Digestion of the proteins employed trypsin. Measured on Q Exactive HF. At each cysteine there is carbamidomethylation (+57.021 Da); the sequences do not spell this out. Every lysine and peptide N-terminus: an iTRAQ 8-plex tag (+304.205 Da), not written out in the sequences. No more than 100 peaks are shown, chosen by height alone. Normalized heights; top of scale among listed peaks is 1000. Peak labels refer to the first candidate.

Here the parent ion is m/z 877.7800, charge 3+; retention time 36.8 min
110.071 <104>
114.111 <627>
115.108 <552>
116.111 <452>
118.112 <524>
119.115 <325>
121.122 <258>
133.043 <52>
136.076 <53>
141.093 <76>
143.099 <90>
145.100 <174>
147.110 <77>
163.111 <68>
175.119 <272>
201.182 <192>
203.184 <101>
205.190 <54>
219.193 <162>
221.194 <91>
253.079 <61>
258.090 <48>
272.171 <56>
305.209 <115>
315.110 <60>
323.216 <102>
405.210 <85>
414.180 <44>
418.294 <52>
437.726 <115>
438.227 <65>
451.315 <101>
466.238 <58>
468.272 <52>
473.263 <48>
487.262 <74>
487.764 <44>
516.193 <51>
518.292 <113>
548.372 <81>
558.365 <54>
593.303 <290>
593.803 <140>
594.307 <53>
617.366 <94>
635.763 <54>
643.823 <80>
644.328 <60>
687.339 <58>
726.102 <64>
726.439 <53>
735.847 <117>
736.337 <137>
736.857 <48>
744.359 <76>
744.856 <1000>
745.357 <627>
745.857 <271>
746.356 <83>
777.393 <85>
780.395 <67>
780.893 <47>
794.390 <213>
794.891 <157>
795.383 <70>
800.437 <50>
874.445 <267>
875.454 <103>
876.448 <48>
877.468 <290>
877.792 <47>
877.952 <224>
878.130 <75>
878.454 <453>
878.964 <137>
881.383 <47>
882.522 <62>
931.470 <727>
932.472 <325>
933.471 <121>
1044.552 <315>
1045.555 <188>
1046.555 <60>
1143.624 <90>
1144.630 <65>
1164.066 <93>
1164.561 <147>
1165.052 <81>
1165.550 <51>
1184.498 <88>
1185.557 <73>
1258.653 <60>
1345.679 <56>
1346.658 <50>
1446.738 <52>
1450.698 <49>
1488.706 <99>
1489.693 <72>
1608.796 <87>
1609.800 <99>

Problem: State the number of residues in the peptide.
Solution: Its length is 21 residues.

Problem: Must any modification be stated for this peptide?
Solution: Negative.

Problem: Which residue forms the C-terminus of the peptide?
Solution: That is arginine (R).

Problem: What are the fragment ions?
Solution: 175.119 = y1 +R; 405.210 = y3 +TE; 518.292 = y4 +I; 617.366 = y5 +V; 777.393 = y6 +C; 874.445 = y7 +P; 437.726 = y7²⁺; 931.470 = y8 +G; 466.238 = y8²⁺; 1044.552 = y9 +I; 1143.624 = y10 +V; 1258.653 = y11 +D; 1345.679 = y12 +S; 1446.738 = y13 +T; 558.365 = b2 +PR; 487.262 = b6²⁺; 593.303 = b8²⁺ +PD; 643.823 = b9²⁺ +T; 687.339 = b10²⁺ +S; 1488.706 = b11 +D; 744.856 = b11²⁺; 794.390 = b12²⁺ +V; 735.847 = b11-H2O²⁺; 736.337 = b11-NH3²⁺; 258.090 = internal CP; 315.110 = internal GPC; 414.180 = internal GPCV; 516.193 = internal PDTSD; 133.043 = imm. C(cam); 114.111 = reporter; 115.108 = reporter; 116.111 = reporter; 118.112 = reporter; 119.115 = reporter; 121.122 = reporter; 438.227 = y7²⁺ 13C; 487.764 = b6²⁺ 13C; 593.803 = b8²⁺ 13C; 594.307 = b8²⁺ 13C2; 644.328 = b9²⁺ 13C; 745.357 = b11²⁺ 13C; 745.857 = b11²⁺ 13C2; 746.356 = b11²⁺ 13C3; 794.891 = b12²⁺ 13C; 875.454 = y7 13C; 932.472 = y8 13C; 933.471 = y8 13C2; 1045.555 = y9 13C; 1046.555 = y9 13C2; 1144.630 = y10 13C

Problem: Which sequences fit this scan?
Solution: PRPGTCPDTSDVIGPCVITER
Match confidence: 99%

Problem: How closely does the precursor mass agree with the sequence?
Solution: The error is +3.1 ppm, given a calculated m/z of 877.7773.

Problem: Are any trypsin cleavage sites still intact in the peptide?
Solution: The peptide contains none.

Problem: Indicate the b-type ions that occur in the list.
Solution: b2, b6, b8, b9, b10, b11 and b12.

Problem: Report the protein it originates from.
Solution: Single WAP domain protein (Q6S5C1), residues 38 to 58; number of other genes with the same peptide: 1.